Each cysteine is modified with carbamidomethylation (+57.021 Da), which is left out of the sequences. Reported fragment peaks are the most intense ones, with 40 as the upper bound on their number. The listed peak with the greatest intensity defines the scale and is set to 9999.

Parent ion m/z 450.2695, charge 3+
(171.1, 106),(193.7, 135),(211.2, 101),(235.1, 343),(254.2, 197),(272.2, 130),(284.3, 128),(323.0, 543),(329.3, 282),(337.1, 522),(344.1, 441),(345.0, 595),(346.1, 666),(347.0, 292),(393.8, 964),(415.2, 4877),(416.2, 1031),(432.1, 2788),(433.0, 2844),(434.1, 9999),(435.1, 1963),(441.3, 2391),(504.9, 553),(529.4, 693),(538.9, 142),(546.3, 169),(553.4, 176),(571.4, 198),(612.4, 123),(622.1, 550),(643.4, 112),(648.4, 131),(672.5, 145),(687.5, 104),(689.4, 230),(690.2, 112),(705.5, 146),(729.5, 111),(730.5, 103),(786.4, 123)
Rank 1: SAIYKLSIQGIR (90%)
PTMs: none; Calculated monoisotopic mass: 1347.7874 Da; Precursor mass error: -0.6 ppm; Protein match: DNA repair protein RAD50 (RAD50, P12753); Organism: Saccharomyces cerevisiae; Neutral mass: 1347.787 Da; Order taken from the database: S1-K5, S7-Q9, G10-R12
Fragment matches:
(171.1, 106) ?,(193.7, 135) ?,(211.2, 101) ?,(235.1, 343) ?,(254.2, 197) ?,(272.2, 130) ?,(284.3, 128) ?,(323.0, 543) ?,(329.3, 282) ?,(337.1, 522) y6++,(344.1, 441) ?,(345.0, 595) y3,(346.1, 666) ?,(347.0, 292) ?,(393.8, 964) y7++,(415.2, 4877) ?,(416.2, 1031) ?,(432.1, 2788) ?,(433.0, 2844) ?,(434.1, 9999) ?,(435.1, 1963) ?,(441.3, 2391) ?,(504.9, 553) ?,(529.4, 693) ?,(538.9, 142) ?,(546.3, 169) ?,(553.4, 176) ?,(571.4, 198) ?,(612.4, 123) ?,(622.1, 550) ?,(643.4, 112) ?,(648.4, 131) ?,(672.5, 145) ?,(687.5, 104) ?,(689.4, 230) ?,(690.2, 112) ?,(705.5, 146) ?,(729.5, 111) ?,(730.5, 103) ?,(786.4, 123) ?

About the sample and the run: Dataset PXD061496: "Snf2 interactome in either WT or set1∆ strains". Organism(s): Saccharomyces cerevisiae. Sample conditions: material: Snf2-GFP affinity purification; extract: GFP nanobody pull-down, in-gel trypsin digest. Proteins were proteolysed with trypsin. The mass spectrometer was Orbitrap Fusion. MS2 resolution: low (0.5 m/z tolerance).